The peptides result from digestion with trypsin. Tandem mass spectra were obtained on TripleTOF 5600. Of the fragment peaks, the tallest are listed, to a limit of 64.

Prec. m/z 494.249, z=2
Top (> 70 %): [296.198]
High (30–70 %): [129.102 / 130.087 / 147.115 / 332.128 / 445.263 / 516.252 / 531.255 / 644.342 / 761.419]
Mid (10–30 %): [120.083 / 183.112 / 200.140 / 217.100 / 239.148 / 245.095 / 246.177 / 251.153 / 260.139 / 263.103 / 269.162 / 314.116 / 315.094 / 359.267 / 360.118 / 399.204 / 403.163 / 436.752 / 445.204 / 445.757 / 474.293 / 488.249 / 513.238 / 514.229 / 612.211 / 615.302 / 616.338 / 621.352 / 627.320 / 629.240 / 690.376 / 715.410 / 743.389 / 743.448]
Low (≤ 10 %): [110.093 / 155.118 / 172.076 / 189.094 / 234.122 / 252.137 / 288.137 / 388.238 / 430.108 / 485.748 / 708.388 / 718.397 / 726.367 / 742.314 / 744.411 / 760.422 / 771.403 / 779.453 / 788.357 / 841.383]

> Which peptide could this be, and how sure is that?
* KAS(ph)FDLVK, very high

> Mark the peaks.
immonium F 120.083 | y1-H2O 129.102 | y1-NH3 130.087 | y1 147.115 | b2-NH3 183.112 | b2 200.140 | y2 246.177 | internal FD 263.103 | b3-H3PO4 269.162 | y3 359.267 | prec-H3PO4^2+ 445.263 | y4 474.293 | b5-H3PO4 531.255 | b5-NH3 612.211 | y5 621.352 | b5 629.240 | b6-H3PO4 644.342 | y6-H3PO4 690.376 | b6 742.314 | y7-H3PO4 761.419 | y6 788.357 | b7 841.383

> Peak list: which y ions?
y1, y2, y3, y4, y5 and y6.

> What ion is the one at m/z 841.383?
The peak at m/z 841.383 is assigned to b7, which represents the first 7 residues (KASFDLV), charge 1+.

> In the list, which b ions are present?
b2, b5, b6 and b7.

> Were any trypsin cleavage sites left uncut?
Total missed: 1 (after K1).